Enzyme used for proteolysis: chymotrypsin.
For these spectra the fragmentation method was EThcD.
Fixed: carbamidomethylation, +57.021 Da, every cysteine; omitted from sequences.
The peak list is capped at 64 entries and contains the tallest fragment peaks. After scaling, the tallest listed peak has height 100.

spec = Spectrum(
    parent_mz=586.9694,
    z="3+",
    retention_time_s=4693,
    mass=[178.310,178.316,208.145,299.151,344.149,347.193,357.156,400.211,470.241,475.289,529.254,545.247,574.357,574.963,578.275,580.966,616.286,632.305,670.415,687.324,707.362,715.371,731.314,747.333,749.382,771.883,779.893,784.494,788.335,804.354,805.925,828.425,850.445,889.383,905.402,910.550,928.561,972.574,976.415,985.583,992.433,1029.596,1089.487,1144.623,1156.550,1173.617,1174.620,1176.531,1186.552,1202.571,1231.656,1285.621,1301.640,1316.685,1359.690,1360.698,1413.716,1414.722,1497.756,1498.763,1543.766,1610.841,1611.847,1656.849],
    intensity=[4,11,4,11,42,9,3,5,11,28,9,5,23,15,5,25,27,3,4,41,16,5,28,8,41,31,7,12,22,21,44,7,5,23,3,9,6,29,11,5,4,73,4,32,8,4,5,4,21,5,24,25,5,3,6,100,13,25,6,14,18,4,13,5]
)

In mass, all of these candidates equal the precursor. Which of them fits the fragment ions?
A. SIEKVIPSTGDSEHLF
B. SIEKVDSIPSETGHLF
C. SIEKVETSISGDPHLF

Best fit: A
In terms of matched b, y, c and z ions, the counts are 38 for A, 20 for B and 20 for C.

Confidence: 0.99
Peak labels: 632.305 y5 | 747.333 y6 +D | 804.354 y7 +G | 905.402 y8 +T | 992.433 y9 +S | 1089.487 y10 +P | 545.247 y10(2+) | 1202.571 y11 +I | 1301.640 y12 +V | 715.371 y13(2+) +K | 779.893 y14(2+) +E | 400.211 z3 +HLF | 529.254 z4 +E | 616.286 z5 +S | 731.314 z6 +D | 788.335 z7 +G | 889.383 z8 +T | 976.415 z9 +S | 1186.552 z11 +IP | 1285.621 z12 +V | 1413.716 z13 +K | 707.362 z13(2+) | 771.883 z14(2+) +E | 828.425 z15(2+) +I | 670.415 b6 | 347.193 c3 +SIE | 475.289 c4 +K | 574.357 c5 +V | 784.494 c7 +IP | 972.574 c9 +ST | 1029.596 c10 +G | 1144.623 c11 +D | 1231.656 c12 +S | 1360.698 c13 +E | 1497.756 c14 +H | 749.382 c14(2+) | 1610.841 c15 +L | 805.925 c15(2+) | 1414.722 z13+1 | 1543.766 z14+1 | 1656.849 z15+1 | 1359.690 c13-1 | 580.966 precursor-18(3+)